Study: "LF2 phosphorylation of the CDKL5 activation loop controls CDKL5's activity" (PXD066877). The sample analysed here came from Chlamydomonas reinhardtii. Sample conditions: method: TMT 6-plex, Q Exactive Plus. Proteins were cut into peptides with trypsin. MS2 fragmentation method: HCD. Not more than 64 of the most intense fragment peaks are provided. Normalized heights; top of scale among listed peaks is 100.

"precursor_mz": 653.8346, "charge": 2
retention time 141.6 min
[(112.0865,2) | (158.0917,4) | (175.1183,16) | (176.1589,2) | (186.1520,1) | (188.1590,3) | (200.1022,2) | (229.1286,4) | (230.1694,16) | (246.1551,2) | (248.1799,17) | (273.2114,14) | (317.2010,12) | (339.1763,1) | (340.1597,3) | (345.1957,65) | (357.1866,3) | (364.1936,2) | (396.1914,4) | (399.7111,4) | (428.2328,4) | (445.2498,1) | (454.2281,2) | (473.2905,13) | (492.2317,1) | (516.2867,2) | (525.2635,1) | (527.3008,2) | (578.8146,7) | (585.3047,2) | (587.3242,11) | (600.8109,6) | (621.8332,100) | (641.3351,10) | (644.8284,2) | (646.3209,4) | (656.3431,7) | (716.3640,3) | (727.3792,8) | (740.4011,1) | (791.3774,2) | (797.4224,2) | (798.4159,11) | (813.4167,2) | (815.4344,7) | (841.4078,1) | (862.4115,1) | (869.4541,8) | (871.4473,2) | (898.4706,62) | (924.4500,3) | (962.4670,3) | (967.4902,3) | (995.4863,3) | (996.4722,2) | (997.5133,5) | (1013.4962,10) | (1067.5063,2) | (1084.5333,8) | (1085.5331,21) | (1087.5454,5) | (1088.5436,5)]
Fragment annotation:
y1: 175.1183
y2: 246.1551
y4: 445.2498
y5: 516.2867
y6: 587.3242
y7: 716.3640
y8: 815.4344
y9: 962.4670
b1: 345.1957
b2: 492.2317
b5: 791.3774
b6: 862.4115
y1-NH3: 158.0917
y2-NH3: 229.1286
y3-NH3: 357.1866
y8-H2O: 797.4224
y8-NH3 2+: 399.7111
y9-CH4SO: 898.4706
b2-CH4SO: 428.2328
b3-CH4SO: 527.3008
b4-CH4SO: 656.3431
b5-CH4SO: 727.3792
b6-CH4SO: 798.4159
b7-CH4SO: 869.4541
b8-CH4SO: 997.5133
a1: 317.2010
precursor-CH4SO 2+: 621.8332
precursor-H2O 2+: 644.8284
immonium R-NH3: 112.0865
whole tag: 230.1694
Peptide matches:
1. (tmt)-N(deam)M(ox)VEAAAQAR - high, 99%
Elemental formula: C50[13C]4H92N15[15N]O19S; Calculated monoisotopic mass: 1305.6550 Da; Matched intensity: 70%; Measured neutral mass: 1305.655 Da; Stretches of unproven order: A7-Q8